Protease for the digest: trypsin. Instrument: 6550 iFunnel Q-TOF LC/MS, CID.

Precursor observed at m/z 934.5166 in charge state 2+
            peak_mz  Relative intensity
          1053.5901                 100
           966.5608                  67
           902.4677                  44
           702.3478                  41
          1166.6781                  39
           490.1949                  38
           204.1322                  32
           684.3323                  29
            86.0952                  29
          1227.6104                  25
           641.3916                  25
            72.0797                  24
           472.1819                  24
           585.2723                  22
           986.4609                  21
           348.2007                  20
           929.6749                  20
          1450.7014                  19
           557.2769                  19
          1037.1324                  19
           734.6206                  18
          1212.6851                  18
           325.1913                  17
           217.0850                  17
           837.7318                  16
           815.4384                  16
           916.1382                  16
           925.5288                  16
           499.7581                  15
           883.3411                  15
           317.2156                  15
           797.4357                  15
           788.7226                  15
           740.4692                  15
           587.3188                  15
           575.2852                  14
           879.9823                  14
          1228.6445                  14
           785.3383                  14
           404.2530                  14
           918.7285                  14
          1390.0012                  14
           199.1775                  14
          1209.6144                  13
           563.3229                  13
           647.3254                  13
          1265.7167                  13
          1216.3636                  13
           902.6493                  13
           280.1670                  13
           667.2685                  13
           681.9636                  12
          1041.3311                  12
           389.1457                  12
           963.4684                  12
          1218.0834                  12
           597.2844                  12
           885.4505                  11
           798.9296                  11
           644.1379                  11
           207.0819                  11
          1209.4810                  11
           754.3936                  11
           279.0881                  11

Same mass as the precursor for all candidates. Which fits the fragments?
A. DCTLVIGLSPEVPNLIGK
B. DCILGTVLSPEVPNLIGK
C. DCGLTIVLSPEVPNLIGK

C, i.e. DCGLTIVLSPEVPNLIGK. Matched ions (b and y): 11 for A, 11 for B and 13 for C.

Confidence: almost certain, 99%
What each peak is: {"V immonium": 72.0797, "L/I immonium": 86.0952, "y2": 204.1322, "y3": 317.2156, "b4": 389.1457, "b5-H2O": 472.1819, "b5": 490.1949, "b6-H2O": 585.2723, "y6": 641.3916, "b7-H2O": 684.3323, "b7": 702.3478, "y7": 740.4692, "b8-H2O": 797.4357, "b8": 815.4384, "b9": 902.4677, "y9": 966.5608, "y10": 1053.5901, "y11": 1166.6781, "b12-H2O": 1209.6144, "b12": 1227.6104}